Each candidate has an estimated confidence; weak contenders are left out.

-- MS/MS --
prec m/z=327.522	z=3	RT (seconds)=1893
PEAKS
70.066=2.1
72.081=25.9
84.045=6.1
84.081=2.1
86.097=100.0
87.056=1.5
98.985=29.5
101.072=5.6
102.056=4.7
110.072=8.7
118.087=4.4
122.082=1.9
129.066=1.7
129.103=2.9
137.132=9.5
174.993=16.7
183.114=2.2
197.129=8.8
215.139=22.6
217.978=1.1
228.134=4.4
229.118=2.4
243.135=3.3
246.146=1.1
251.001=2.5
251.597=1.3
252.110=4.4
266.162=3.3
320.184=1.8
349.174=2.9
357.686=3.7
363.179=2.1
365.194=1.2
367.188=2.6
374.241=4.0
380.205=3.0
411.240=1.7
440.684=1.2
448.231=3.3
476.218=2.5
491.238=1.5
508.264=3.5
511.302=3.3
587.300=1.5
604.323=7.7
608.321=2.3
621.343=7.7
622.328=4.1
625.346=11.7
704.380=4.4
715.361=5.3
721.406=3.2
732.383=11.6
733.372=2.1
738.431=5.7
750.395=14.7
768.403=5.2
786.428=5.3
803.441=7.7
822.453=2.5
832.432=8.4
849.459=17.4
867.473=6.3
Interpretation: IEINHKQV
Confidence: confident, 99%
Modified residues: none
Calculated monoisotopic mass: 979.5451 Da
Matched intensity: 58%
Backbone bonds with an ion: 7 of 7
Protein: Eukaryotic translation initiation factor 5B (EIF5B, O60841)
Position in protein: 1141-1148
Protein's organism: Homo sapiens
Fragment ions: immonium V 72.08, immonium E-H2O 84.05, immonium K-NH3 84.08, immonium L/I 86.10, immonium N 87.06, immonium Q 101.07, immonium E 102.06, immonium H 110.07, y1+ 118.09, a2+ 215.14, y2-H2O+ 228.13, y2-NH3+ 229.12, b2+ 243.14, y2+ 246.15, int. NH 252.11, int. HK 266.16, int. INH 365.19, y3+ 374.24, int. NHK 380.21, int. NHKQ 508.26, y4+ 511.30, y5-NH3+ 608.32, y5+ 625.35, y6-NH3+ 721.41, y6+ 738.43, y7-H2O+ 849.46, y7+ 867.47

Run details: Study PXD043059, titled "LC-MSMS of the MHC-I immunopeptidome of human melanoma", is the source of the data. Sample source (organism): Homo sapiens. The peptides were analyzed without enzymatic digestion. For these measurements the instrument was orbitrap.